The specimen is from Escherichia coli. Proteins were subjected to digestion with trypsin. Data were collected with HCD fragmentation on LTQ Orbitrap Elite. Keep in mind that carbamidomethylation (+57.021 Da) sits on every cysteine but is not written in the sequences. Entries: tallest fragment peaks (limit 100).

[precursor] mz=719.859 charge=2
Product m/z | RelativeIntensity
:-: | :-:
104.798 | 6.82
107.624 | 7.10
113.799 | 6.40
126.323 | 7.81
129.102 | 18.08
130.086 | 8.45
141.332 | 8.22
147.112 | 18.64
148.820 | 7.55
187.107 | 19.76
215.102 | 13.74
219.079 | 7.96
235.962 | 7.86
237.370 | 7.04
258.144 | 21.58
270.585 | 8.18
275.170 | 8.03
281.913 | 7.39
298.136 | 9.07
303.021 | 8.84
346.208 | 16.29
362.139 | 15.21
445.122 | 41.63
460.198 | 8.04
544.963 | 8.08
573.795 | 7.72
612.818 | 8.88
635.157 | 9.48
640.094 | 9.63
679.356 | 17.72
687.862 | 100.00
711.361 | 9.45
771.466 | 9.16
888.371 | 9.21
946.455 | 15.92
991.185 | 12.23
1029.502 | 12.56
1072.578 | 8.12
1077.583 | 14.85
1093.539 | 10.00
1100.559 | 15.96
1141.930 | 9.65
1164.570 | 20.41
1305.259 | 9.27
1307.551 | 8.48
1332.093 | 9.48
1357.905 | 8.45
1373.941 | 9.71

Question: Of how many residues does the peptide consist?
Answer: 12 residues.

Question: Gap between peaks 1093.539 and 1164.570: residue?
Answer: The gap is 71.031, which matches alanine (A), residue mass 71.037.

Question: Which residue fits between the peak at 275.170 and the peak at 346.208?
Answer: A gap of 71.038 fits alanine (A), residue mass 71.037.

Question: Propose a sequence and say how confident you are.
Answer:
1) DVM(ox)AQRQTFAQK [99%]

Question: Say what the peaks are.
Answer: 129.102 (y1-H2O) | 130.086 (y1-NH3) | 147.112 (y1) | 187.107 (a2) | 215.102 (b2) | 258.144 (y2-NH3) | 275.170 (y2) | 298.136 (b3-CH4SO) | 346.208 (y3) | 362.139 (b3) | 612.818 (y10²⁺) | 687.862 (precursor-CH4SO²⁺) | 711.361 (precursor-NH3²⁺) | 946.455 (b8) | 1029.502 (b9-CH4SO) | 1077.583 (y9) | 1093.539 (b9) | 1100.559 (b10-CH4SO) | 1164.570 (b10)